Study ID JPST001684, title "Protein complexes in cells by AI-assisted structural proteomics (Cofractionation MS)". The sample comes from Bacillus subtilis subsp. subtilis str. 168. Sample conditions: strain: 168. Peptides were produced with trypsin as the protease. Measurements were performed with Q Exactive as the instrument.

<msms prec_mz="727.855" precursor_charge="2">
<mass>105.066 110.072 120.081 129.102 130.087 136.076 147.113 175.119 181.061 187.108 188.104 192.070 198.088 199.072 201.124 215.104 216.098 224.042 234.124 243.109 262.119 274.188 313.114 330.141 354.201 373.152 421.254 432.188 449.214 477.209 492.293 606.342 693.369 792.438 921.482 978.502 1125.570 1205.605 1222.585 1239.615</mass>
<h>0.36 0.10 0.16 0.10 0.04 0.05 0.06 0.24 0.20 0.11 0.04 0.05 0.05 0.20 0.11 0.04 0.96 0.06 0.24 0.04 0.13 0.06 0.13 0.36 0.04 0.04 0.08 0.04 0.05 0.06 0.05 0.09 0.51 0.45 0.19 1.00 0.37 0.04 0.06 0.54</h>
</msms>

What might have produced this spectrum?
{"SQNFGQ[Deamidated]VSNAFVR": "99%"}

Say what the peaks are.
y9 (978.502) | b2 (216.098) | y11 (1239.615) | y6 (693.369) | y7 (792.438) | y10 (1125.570) | b3 (330.141) | y1 (175.119) | internal NF-CO (234.124) | b2-NH3 (199.072) | y8 (921.482) | immonium F (120.081) | b3-NH3 (313.114) | internal NF (262.119) | internal VS (187.108) | y5 (606.342) | y3 (421.254) | b4 (477.209) | y11-NH3 (1222.585) | y2 (274.188) | a4 (449.214) | y4 (492.293) | b2-H2O (198.088) | a2 (188.104) | internal QN (243.109)

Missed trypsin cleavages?
None were missed.

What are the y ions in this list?
y1, y2, y3, y4, y5, y6, y7, y8, y9, y10 and y11.

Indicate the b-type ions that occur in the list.
b2, b3 and b4.